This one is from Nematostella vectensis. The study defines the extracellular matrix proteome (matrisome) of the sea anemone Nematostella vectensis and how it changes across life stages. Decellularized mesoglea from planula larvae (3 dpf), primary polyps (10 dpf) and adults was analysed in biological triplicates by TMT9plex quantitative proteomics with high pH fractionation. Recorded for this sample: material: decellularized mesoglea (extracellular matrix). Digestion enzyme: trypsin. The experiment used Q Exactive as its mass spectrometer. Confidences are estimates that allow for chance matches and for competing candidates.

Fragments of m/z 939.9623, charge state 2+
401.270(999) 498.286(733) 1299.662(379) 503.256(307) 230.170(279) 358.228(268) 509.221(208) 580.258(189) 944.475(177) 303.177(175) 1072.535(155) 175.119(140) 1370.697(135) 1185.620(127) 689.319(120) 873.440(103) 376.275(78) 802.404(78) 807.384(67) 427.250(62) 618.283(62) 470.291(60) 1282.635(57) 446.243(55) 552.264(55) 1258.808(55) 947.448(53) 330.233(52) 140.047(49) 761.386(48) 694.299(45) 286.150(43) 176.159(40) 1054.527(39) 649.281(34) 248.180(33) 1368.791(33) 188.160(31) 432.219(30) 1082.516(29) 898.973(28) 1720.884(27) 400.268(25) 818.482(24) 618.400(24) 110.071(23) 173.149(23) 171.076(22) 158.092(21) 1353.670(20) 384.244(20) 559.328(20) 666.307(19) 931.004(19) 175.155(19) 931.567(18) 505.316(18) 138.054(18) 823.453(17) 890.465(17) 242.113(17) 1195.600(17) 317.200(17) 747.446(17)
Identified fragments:
175.119 → y1
303.177 → y2
432.219 → y3
503.256 → y4
618.283 → y5
689.319 → y6
802.404 → y7
873.440 → y8
944.475 → y9
1072.535 → y10
1185.620 → y11
1299.662 → y12
1370.697 → y13
358.228 → b1
509.221 → b2
580.258 → b3
694.299 → b4
807.384 → b5
158.092 → y1-NH3
286.150 → y2-NH3
1054.527 → y10-H2O
1282.635 → y12-NH3
1353.670 → y13-NH3
330.233 → a1
552.264 → a3
666.307 → a4
230.170 → intact tag
Best match: (tmt)-QC(triox)ANLQAAIADAEQR [90%]
Mods: a TMT 6/10/11-plex tag on the N-terminus and trioxidation on C2; Formula: C72[13C]4H128N23[15N]O29S; Calculated mass: 1877.9104 Da